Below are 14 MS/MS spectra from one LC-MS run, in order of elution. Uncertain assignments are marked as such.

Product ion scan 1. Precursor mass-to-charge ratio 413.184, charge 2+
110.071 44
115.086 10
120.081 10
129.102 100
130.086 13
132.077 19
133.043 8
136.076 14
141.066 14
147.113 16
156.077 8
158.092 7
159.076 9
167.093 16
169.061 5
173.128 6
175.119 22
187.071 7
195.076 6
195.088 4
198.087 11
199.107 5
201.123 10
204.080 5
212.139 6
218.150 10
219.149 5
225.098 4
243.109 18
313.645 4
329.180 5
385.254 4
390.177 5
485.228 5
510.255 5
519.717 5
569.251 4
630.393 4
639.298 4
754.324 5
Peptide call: ADEYEAK (confidence 99%)
Modified residues: none; Intensity explained: 44%; Cleavages seen: 5 of 6; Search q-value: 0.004; Source protein: Rod cGMP-specific 3',5'-cyclic phosphodiesterase subunit beta (PDE6B, P23439); Order not shown by the fragments: Y4-E5
Ions assigned:
110.071 44 unassigned
115.086 10 unassigned
120.081 10 unassigned
129.102 100 y1-H2O
130.086 13 y1-NH3
132.077 19 unassigned
133.043 8 unassigned
136.076 14 imm. Y
141.066 14 unassigned
147.113 16 y1
156.077 8 unassigned
158.092 7 unassigned
159.076 9 a2
167.093 16 unassigned
169.061 5 b2-H2O
173.128 6 unassigned
175.119 22 unassigned
187.071 7 b2
195.076 6 unassigned
195.088 4 unassigned
198.087 11 unassigned
199.107 5 unassigned
201.123 10 y2-NH3
204.080 5 unassigned
212.139 6 unassigned
218.150 10 y2
219.149 5 unassigned
225.098 4 unassigned
243.109 18 unassigned
313.645 4 unassigned
329.180 5 y3-H2O
385.254 4 unassigned
390.177 5 unassigned
485.228 5 unassigned
510.255 5 y4
519.717 5 unassigned
569.251 4 unassigned
630.393 4 unassigned
639.298 4 y5
754.324 5 y6

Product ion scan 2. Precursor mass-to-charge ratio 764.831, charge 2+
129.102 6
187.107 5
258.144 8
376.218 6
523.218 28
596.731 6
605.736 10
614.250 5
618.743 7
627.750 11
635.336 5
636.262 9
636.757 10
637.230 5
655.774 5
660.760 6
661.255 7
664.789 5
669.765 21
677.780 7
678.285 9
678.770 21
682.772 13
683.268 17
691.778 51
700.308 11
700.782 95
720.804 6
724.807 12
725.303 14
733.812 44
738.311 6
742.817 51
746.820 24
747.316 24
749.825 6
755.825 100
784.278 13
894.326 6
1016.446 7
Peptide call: EAAAQQQESATTQK with a calcium ion in place of two protons (+37.947 Da); the site is not settled (confidence 35%); alternatively anything else (confidence 65%)
Ions assigned:
129.102 6 y1-H2O
187.107 5 unassigned
258.144 8 y2-NH3
376.218 6 y3
523.218 28 unassigned
596.731 6 unassigned
605.736 10 unassigned
614.250 5 unassigned
618.743 7 unassigned
627.750 11 unassigned
635.336 5 y6
636.262 9 unassigned
636.757 10 unassigned
637.230 5 unassigned
655.774 5 unassigned
660.760 6 unassigned
661.255 7 unassigned
664.789 5 y12++
669.765 21 unassigned
677.780 7 unassigned
678.285 9 unassigned
678.770 21 unassigned
682.772 13 unassigned
683.268 17 unassigned
691.778 51 unassigned
700.308 11 y13++
700.782 95 unassigned
720.804 6 unassigned
724.807 12 unassigned
725.303 14 unassigned
733.812 44 unassigned
738.311 6 unassigned
742.817 51 unassigned
746.820 24 unassigned
747.316 24 unassigned
749.825 6 unassigned
755.825 100 p-H2O++
784.278 13 unassigned
894.326 6 b8
1016.446 7 unassigned

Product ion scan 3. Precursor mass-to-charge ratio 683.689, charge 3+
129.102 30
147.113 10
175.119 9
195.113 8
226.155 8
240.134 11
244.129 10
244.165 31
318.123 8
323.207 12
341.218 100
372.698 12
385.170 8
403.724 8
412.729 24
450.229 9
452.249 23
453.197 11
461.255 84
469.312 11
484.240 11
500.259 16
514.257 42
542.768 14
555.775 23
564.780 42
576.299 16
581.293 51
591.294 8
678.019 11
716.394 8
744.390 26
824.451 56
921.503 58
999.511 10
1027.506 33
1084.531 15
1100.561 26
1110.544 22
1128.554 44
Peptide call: GAGPHRPAPGETPPEEKPPK (confidence 90%)
Modified residues: none; Intensity explained: 90%; Cleavages seen: 9 of 19; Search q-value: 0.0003; Source protein: Rod outer segment membrane protein 1 (ROM1, P52205); Order not shown by the fragments: G1-R6, P7-A8, P9-E11, P14-E16
Ions assigned:
129.102 30 y1-H2O
147.113 10 y1
175.119 9 unassigned
195.113 8 internal-PP
226.155 8 y2-H2O
240.134 11 unassigned
244.129 10 unassigned
244.165 31 y2
318.123 8 unassigned
323.207 12 y3-H2O
341.218 100 y3
372.698 12 b8++
385.170 8 internal-PGET
403.724 8 y7-H2O++
412.729 24 y7++
450.229 9 unassigned
452.249 23 y8-H2O++
453.197 11 internal-PPEE
461.255 84 y8++
469.312 11 y4
484.240 11 internal-PEEK
500.259 16 unassigned
514.257 42 b11++
542.768 14 unassigned
555.775 23 b12-H2O++
564.780 42 b12++
576.299 16 b6
581.293 51 internal-PPEEK
591.294 8 unassigned
678.019 11 p-NH3+++
716.394 8 a8
744.390 26 b8
824.451 56 y7
921.503 58 y8
999.511 10 a11
1027.506 33 b11
1084.531 15 unassigned
1100.561 26 a12
1110.544 22 b12-H2O
1128.554 44 b12

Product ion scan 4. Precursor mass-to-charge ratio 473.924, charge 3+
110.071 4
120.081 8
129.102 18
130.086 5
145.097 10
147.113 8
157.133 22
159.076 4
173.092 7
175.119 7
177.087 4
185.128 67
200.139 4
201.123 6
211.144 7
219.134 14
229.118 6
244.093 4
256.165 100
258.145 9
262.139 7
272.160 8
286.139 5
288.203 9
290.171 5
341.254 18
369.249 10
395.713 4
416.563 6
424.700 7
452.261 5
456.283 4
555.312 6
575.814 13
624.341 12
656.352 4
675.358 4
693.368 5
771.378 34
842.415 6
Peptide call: ATPPRPSGTPPVDK (confidence 90%)
Modified residues: none; Intensity explained: 19%; Cleavages seen: 5 of 13; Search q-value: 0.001; Source protein: Microtubule-associated protein 4 (MAP4, P36225); Order not shown by the fragments: A1-T2, P4-T9, P10-V12
Ions assigned:
110.071 4 unassigned
120.081 8 unassigned
129.102 18 y1-H2O
130.086 5 y1-NH3
145.097 10 a2
147.113 8 y1
157.133 22 unassigned
159.076 4 unassigned
173.092 7 b2
175.119 7 unassigned
177.087 4 unassigned
185.128 67 unassigned
200.139 4 unassigned
201.123 6 unassigned
211.144 7 unassigned
219.134 14 unassigned
229.118 6 unassigned
244.093 4 unassigned
256.165 100 unassigned
258.145 9 unassigned
262.139 7 y2
272.160 8 unassigned
286.139 5 unassigned
288.203 9 unassigned
290.171 5 unassigned
341.254 18 unassigned
369.249 10 unassigned
395.713 4 unassigned
416.563 6 y12+++
424.700 7 unassigned
452.261 5 unassigned
456.283 4 unassigned
555.312 6 y5
575.814 13 y11++
624.341 12 y12++
656.352 4 unassigned
675.358 4 unassigned
693.368 5 unassigned
771.378 34 unassigned
842.415 6 unassigned

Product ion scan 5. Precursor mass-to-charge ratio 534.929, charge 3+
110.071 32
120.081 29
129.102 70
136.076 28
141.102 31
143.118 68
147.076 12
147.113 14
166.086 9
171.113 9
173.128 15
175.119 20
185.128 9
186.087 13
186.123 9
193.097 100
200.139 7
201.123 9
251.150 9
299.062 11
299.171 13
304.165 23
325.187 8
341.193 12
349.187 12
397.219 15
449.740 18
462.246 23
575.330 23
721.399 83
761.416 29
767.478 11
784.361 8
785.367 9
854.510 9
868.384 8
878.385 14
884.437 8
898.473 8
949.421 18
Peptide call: (cam)-INAANIATDDERDK (confidence 35%); alternatively anything else (confidence 65%)
Ions assigned:
110.071 32 unassigned
120.081 29 unassigned
129.102 70 y1-H2O
136.076 28 unassigned
141.102 31 unassigned
143.118 68 a1
147.076 12 unassigned
147.113 14 y1
166.086 9 unassigned
171.113 9 b1
173.128 15 unassigned
175.119 20 unassigned
185.128 9 unassigned
186.087 13 unassigned
186.123 9 unassigned
193.097 100 unassigned
200.139 7 unassigned
201.123 9 unassigned
251.150 9 unassigned
299.062 11 unassigned
299.171 13 unassigned
304.165 23 unassigned
325.187 8 unassigned
341.193 12 unassigned
349.187 12 unassigned
397.219 15 unassigned
449.740 18 unassigned
462.246 23 unassigned
575.330 23 unassigned
721.399 83 unassigned
761.416 29 unassigned
767.478 11 unassigned
784.361 8 unassigned
785.367 9 unassigned
854.510 9 unassigned
868.384 8 unassigned
878.385 14 y7
884.437 8 unassigned
898.473 8 unassigned
949.421 18 y8

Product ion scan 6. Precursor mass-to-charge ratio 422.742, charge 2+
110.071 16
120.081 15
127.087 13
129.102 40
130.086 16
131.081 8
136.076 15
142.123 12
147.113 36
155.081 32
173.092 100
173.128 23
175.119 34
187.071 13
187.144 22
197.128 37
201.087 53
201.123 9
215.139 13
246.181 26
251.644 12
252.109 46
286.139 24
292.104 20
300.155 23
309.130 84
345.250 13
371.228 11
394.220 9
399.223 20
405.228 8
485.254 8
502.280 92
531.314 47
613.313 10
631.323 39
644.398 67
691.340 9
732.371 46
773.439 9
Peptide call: AELGEVVK (confidence 99%)
Modified residues: none; Intensity explained: 42%; Cleavages seen: 6 of 7; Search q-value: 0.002; Source protein: Ketimine reductase mu-crystallin (CRYM, Q2KHX6); Order not shown by the fragments: G4-E5
Ions assigned:
110.071 16 unassigned
120.081 15 unassigned
127.087 13 unassigned
129.102 40 y1-H2O
130.086 16 y1-NH3
131.081 8 unassigned
136.076 15 unassigned
142.123 12 unassigned
147.113 36 y1
155.081 32 unassigned
173.092 100 a2
173.128 23 unassigned
175.119 34 unassigned
187.071 13 unassigned
187.144 22 unassigned
197.128 37 unassigned
201.087 53 b2
201.123 9 unassigned
215.139 13 unassigned
246.181 26 y2
251.644 12 unassigned
252.109 46 unassigned
286.139 24 internal-GEV
292.104 20 unassigned
300.155 23 internal-ELG
309.130 84 unassigned
345.250 13 y3
371.228 11 unassigned
394.220 9 unassigned
399.223 20 internal-LGEV
405.228 8 unassigned
485.254 8 unassigned
502.280 92 unassigned
531.314 47 y5
613.313 10 unassigned
631.323 39 unassigned
644.398 67 y6
691.340 9 unassigned
732.371 46 unassigned
773.439 9 y7

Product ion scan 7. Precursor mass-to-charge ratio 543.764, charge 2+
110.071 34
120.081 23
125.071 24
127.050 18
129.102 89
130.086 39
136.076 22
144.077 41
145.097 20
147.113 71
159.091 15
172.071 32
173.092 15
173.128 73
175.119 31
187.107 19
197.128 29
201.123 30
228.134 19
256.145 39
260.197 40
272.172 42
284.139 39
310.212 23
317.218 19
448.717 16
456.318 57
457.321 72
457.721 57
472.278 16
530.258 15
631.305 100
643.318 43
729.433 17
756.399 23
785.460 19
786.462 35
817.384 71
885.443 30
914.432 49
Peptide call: ATPWTEEPR (confidence 99%)
Modified residues: none; Intensity explained: 29%; Cleavages seen: 6 of 8; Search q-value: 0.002; Source protein: Ciliary neurotrophic factor receptor subunit alpha (CNTFR, F1MLR4); Order not shown by the fragments: A1-T2
Ions assigned:
110.071 34 unassigned
120.081 23 unassigned
125.071 24 unassigned
127.050 18 unassigned
129.102 89 unassigned
130.086 39 unassigned
136.076 22 unassigned
144.077 41 unassigned
145.097 20 a2
147.113 71 unassigned
159.091 15 imm. W
172.071 32 unassigned
173.092 15 b2
173.128 73 unassigned
175.119 31 y1
187.107 19 unassigned
197.128 29 unassigned
201.123 30 unassigned
228.134 19 unassigned
256.145 39 unassigned
260.197 40 unassigned
272.172 42 y2
284.139 39 unassigned
310.212 23 unassigned
317.218 19 unassigned
448.717 16 y7-H2O++
456.318 57 unassigned
457.321 72 unassigned
457.721 57 y7++
472.278 16 unassigned
530.258 15 y4
631.305 100 y5
643.318 43 unassigned
729.433 17 unassigned
756.399 23 unassigned
785.460 19 unassigned
786.462 35 unassigned
817.384 71 y6
885.443 30 unassigned
914.432 49 y7

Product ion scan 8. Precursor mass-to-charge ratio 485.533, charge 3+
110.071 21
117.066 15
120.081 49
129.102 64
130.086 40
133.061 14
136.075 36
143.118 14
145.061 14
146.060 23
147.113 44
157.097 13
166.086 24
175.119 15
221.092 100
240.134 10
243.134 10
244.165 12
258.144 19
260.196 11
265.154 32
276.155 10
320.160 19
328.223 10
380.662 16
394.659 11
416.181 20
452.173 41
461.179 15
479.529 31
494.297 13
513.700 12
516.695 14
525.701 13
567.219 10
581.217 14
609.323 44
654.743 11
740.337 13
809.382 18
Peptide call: EGLELPEDEEEK and a calcium ion in place of two protons (+37.947 Da), position not fixed by the fragments (confidence 40%); alternatively anything else (confidence 60%)
Ions assigned:
110.071 21 unassigned
117.066 15 unassigned
120.081 49 unassigned
129.102 64 y1-H2O
130.086 40 y1-NH3
133.061 14 unassigned
136.075 36 unassigned
143.118 14 unassigned
145.061 14 unassigned
146.060 23 unassigned
147.113 44 y1
157.097 13 unassigned
166.086 24 unassigned
175.119 15 unassigned
221.092 100 unassigned
240.134 10 unassigned
243.134 10 unassigned
244.165 12 unassigned
258.144 19 y2-H2O
260.196 11 unassigned
265.154 32 unassigned
276.155 10 y2
320.160 19 unassigned
328.223 10 unassigned
380.662 16 unassigned
394.659 11 unassigned
416.181 20 unassigned
452.173 41 unassigned
461.179 15 unassigned
479.529 31 p-H2O+++
494.297 13 unassigned
513.700 12 y8++
516.695 14 unassigned
525.701 13 unassigned
567.219 10 unassigned
581.217 14 unassigned
609.323 44 unassigned
654.743 11 unassigned
740.337 13 unassigned
809.382 18 unassigned

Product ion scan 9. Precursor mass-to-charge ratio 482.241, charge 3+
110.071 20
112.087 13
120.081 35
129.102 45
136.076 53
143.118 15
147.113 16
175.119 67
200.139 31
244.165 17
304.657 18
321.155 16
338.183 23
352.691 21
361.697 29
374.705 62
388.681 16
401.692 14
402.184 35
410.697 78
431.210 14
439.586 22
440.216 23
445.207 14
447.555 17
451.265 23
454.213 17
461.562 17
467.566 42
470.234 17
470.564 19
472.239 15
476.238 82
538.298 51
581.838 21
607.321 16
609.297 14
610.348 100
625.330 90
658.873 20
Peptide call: NLTLKPDSSLYR plus a calcium ion in place of two protons (+37.947 Da), site not determined (confidence 90%)
Source protein: Regulator of G-protein signaling 9 (RGS9, O46469)
Ions assigned:
110.071 20 unassigned
112.087 13 imm. R-NH3
120.081 35 unassigned
129.102 45 unassigned
136.076 53 imm. Y
143.118 15 unassigned
147.113 16 unassigned
175.119 67 y1
200.139 31 a2
244.165 17 unassigned
304.657 18 y5-NH3++
321.155 16 y2-NH3
338.183 23 y2
352.691 21 unassigned
361.697 29 unassigned
374.705 62 unassigned
388.681 16 unassigned
401.692 14 b7-H2O++
402.184 35 b7-NH3++
410.697 78 b7++
431.210 14 unassigned
439.586 22 unassigned
440.216 23 unassigned
445.207 14 b8-H2O++
447.555 17 unassigned
451.265 23 y3
454.213 17 b8++
461.562 17 unassigned
467.566 42 unassigned
470.234 17 unassigned
470.564 19 unassigned
472.239 15 unassigned
476.238 82 p-H2O+++
538.298 51 y4
581.838 21 unassigned
607.321 16 y5-H2O
609.297 14 y10++
610.348 100 unassigned
625.330 90 y5
658.873 20 unassigned

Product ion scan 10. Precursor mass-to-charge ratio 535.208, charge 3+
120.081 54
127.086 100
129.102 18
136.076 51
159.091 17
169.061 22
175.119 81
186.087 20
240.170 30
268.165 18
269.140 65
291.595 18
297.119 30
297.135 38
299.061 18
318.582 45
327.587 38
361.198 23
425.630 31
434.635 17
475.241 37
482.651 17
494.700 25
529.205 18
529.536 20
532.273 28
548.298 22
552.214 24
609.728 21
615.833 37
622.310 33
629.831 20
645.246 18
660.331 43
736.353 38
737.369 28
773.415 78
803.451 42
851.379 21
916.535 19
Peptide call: EGQADDVDNFNWR, carrying a calcium ion in place of two protons (+37.947 Da) at an undetermined site (confidence 90%)
Source protein: Retinal-specific phospholipid-transporting ATPase ABCA4 (ABCA4, F1MWM0)
Ions assigned:
120.081 54 imm. F
127.086 100 unassigned
129.102 18 unassigned
136.076 51 unassigned
159.091 17 imm. W
169.061 22 b2-H2O
175.119 81 y1
186.087 20 unassigned
240.170 30 unassigned
268.165 18 unassigned
269.140 65 unassigned
291.595 18 unassigned
297.119 30 b3-H2O
297.135 38 unassigned
299.061 18 unassigned
318.582 45 unassigned
327.587 38 unassigned
361.198 23 y2
425.630 31 unassigned
434.635 17 unassigned
475.241 37 y3
482.651 17 unassigned
494.700 25 unassigned
529.205 18 p-H2O+++
529.536 20 p-NH3+++
532.273 28 unassigned
548.298 22 unassigned
552.214 24 y8++
609.728 21 y9++
615.833 37 unassigned
622.310 33 y4
629.831 20 unassigned
645.246 18 y10++
660.331 43 unassigned
736.353 38 y5
737.369 28 unassigned
773.415 78 unassigned
803.451 42 unassigned
851.379 21 y6
916.535 19 unassigned

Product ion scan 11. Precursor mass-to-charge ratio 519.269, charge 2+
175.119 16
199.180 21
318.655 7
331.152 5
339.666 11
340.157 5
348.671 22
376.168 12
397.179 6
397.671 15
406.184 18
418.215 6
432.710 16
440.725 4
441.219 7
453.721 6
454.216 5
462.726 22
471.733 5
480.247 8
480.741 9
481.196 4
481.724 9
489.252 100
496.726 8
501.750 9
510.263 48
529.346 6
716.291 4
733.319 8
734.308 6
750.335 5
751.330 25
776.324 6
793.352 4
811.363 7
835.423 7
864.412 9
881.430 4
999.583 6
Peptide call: LLDELQLR with a calcium ion in place of two protons (+37.947 Da); the site is not settled (confidence 90%)
Source protein: Rod outer segment membrane protein 1 (ROM1, P52205)
Ions assigned:
175.119 16 y1
199.180 21 a2
318.655 7 unassigned
331.152 5 unassigned
339.666 11 unassigned
340.157 5 unassigned
348.671 22 unassigned
376.168 12 unassigned
397.179 6 y6-H2O++
397.671 15 y6-NH3++
406.184 18 y6++
418.215 6 unassigned
432.710 16 unassigned
440.725 4 unassigned
441.219 7 unassigned
453.721 6 y7-H2O++
454.216 5 y7-NH3++
462.726 22 y7++
471.733 5 unassigned
480.247 8 unassigned
480.741 9 unassigned
481.196 4 unassigned
481.724 9 unassigned
489.252 100 unassigned
496.726 8 unassigned
501.750 9 unassigned
510.263 48 p-H2O++
529.346 6 y4
716.291 4 unassigned
733.319 8 unassigned
734.308 6 unassigned
750.335 5 b6
751.330 25 unassigned
776.324 6 unassigned
793.352 4 y6-H2O
811.363 7 y6
835.423 7 unassigned
864.412 9 unassigned
881.430 4 unassigned
999.583 6 unassigned

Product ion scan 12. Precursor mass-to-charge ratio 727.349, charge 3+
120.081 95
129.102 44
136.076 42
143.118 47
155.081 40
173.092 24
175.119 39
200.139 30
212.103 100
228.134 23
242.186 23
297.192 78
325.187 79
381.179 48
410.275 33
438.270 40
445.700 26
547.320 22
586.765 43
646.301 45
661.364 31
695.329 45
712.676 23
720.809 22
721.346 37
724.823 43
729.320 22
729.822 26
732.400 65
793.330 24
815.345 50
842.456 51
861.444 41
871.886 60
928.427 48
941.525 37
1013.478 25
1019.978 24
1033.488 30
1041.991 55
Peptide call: PGGLLLGDEAPNFEANTTIGR + a calcium ion in place of two protons (+37.947 Da) (site open) (confidence 90%)
Source protein: Peroxiredoxin-6 (PRDX6, O77834)
Ions assigned:
120.081 95 imm. F
129.102 44 unassigned
136.076 42 unassigned
143.118 47 unassigned
155.081 40 b2
173.092 24 unassigned
175.119 39 y1
200.139 30 unassigned
212.103 100 b3
228.134 23 internal-GGL
242.186 23 unassigned
297.192 78 a4
325.187 79 b4
381.179 48 unassigned
410.275 33 a5
438.270 40 b5
445.700 26 unassigned
547.320 22 y5
586.765 43 unassigned
646.301 45 unassigned
661.364 31 y6
695.329 45 unassigned
712.676 23 unassigned
720.809 22 unassigned
721.346 37 p-H2O+++
724.823 43 unassigned
729.320 22 unassigned
729.822 26 unassigned
732.400 65 y7
793.330 24 unassigned
815.345 50 y15++
842.456 51 unassigned
861.444 41 y8
871.886 60 y16++
928.427 48 y17++
941.525 37 unassigned
1013.478 25 y19++
1019.978 24 unassigned
1033.488 30 y20-NH3++
1041.991 55 y20++

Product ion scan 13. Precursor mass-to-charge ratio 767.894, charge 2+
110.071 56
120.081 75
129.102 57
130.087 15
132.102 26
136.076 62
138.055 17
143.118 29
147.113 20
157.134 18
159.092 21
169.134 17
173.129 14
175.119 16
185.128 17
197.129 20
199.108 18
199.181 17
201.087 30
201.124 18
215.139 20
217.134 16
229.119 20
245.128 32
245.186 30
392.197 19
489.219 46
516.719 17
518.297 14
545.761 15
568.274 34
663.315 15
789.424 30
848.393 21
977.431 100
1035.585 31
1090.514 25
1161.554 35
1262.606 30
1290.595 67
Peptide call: RFEETGQELAELL (confidence 99%)
Modified residues: none; Intensity explained: 41%; Cleavages seen: 7 of 12; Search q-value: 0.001; Source protein: ADP-ribosylation factor-like protein 3 (ARL3, Q2TBW6); Order not shown by the fragments: R1-T5, G6-Q7
Ions assigned:
110.071 56 unassigned
120.081 75 imm. F
129.102 57 unassigned
130.087 15 unassigned
132.102 26 y1
136.076 62 unassigned
138.055 17 unassigned
143.118 29 unassigned
147.113 20 unassigned
157.134 18 unassigned
159.092 21 unassigned
169.134 17 unassigned
173.129 14 unassigned
175.119 16 unassigned
185.128 17 unassigned
197.129 20 unassigned
199.108 18 unassigned
199.181 17 unassigned
201.087 30 unassigned
201.124 18 unassigned
215.139 20 unassigned
217.134 16 unassigned
229.119 20 unassigned
245.128 32 unassigned
245.186 30 y2
392.197 19 unassigned
489.219 46 b8++
516.719 17 unassigned
518.297 14 unassigned
545.761 15 b9++
568.274 34 unassigned
663.315 15 b5
789.424 30 unassigned
848.393 21 b7
977.431 100 b8
1035.585 31 unassigned
1090.514 25 b9
1161.554 35 b10
1262.606 30 a11
1290.595 67 b11

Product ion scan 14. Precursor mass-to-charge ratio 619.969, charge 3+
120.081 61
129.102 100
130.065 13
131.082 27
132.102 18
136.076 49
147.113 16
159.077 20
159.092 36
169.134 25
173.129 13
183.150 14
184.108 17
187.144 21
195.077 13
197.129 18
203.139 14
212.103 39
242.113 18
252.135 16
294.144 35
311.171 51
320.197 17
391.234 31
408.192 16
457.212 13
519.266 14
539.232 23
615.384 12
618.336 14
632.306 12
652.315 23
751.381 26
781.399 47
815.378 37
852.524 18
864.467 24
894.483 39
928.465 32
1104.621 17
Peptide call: unassigned

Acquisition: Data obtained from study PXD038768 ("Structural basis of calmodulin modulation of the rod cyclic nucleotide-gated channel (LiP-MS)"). The sample was obtained from Bos taurus. Proteolysis: trypsin. Fragmentation: HCD; instrument: Orbitrap Exploris 480.